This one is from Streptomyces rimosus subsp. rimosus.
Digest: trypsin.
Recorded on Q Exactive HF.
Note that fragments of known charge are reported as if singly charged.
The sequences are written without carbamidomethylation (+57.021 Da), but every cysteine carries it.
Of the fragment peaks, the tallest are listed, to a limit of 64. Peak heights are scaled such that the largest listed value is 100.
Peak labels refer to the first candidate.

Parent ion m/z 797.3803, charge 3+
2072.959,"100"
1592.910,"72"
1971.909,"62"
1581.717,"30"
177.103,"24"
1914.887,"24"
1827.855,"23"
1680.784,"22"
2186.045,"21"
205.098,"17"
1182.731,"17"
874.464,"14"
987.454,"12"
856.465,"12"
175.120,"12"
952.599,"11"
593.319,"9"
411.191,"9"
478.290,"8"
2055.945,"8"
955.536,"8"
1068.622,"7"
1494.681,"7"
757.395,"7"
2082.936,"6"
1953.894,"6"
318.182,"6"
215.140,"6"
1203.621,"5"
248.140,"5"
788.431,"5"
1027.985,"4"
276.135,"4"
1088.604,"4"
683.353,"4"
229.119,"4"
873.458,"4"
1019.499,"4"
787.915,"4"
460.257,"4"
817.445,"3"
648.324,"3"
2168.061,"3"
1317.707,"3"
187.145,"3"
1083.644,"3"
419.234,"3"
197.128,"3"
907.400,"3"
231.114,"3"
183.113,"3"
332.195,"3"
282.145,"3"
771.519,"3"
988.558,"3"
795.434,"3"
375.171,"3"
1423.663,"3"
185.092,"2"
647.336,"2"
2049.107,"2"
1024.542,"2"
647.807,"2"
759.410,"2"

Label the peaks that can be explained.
{"y1": 175.120, "y3": 478.290, "y4": 593.319, "y10^2": 647.807, "y12": 1494.681, "y13": 1581.717, "y14": 1680.784, "y15": 1827.855, "y16": 1914.887, "y17": 1971.909, "y18": 2072.959, "y19": 2186.045, "b2": 205.098, "b3": 318.182, "b4": 419.234, "y7-NH3": 907.400, "y8-H2O": 1019.499, "y17-H2O": 1953.894, "y18-NH3": 2055.945, "y18-H2O^2": 1027.985, "a2": 177.103, "int(LT-CO)": 187.145, "int(LT-H2O)": 197.128, "int(LT)": 215.140}

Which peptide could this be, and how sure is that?
GFLTGSFVSAEQELSEDDFRR
P(correct): 0.99

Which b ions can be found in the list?
b2, b3 and b4.

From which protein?
General stress protein 69 (yhdN9, A0ABY3ZC57), residues 218 to 238.

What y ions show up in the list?
y1, y3, y4, y10, y12, y13, y14, y15, y16, y17, y18 and y19.